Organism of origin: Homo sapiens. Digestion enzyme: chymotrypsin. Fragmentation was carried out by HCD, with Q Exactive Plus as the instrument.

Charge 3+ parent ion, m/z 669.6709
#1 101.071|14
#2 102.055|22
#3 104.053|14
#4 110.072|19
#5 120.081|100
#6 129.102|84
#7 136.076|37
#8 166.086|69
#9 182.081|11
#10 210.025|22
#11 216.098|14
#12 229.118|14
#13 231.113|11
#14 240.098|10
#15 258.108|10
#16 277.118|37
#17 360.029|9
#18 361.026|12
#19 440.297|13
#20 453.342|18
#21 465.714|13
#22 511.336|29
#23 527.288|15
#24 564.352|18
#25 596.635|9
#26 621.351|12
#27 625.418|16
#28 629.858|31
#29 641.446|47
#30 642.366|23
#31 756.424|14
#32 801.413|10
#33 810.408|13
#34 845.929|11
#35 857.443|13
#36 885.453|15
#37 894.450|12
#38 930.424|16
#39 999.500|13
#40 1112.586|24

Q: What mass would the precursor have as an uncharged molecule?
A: In daltons, 2005.991, from (m/z − 1.00728) × 3.

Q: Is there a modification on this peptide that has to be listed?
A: None to report.

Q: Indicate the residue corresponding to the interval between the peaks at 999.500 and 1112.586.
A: The gap amounts to 113.086; the matching residue is leucine or isoleucine (L/I) at residue mass 113.084.

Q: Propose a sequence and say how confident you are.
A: RALVAMNENLKSQEQEF (prob. 99%)

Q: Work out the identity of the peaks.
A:
ion	m/z
Q immonium	101.071
E immonium	102.055
M immonium	104.053
F immonium	120.081
y1+	166.086
y2-H2O+	277.118
b4+	440.297
b5+	511.336
b6+	642.366
b7+	756.424
b8+	885.453
b9+	999.500
b10+	1112.586

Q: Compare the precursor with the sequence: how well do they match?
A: Error +0.9 ppm vs. calculated m/z 669.6703.

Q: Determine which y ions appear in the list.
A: y1.

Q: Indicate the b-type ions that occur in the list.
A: b4, b5, b6, b7, b8, b9 and b10.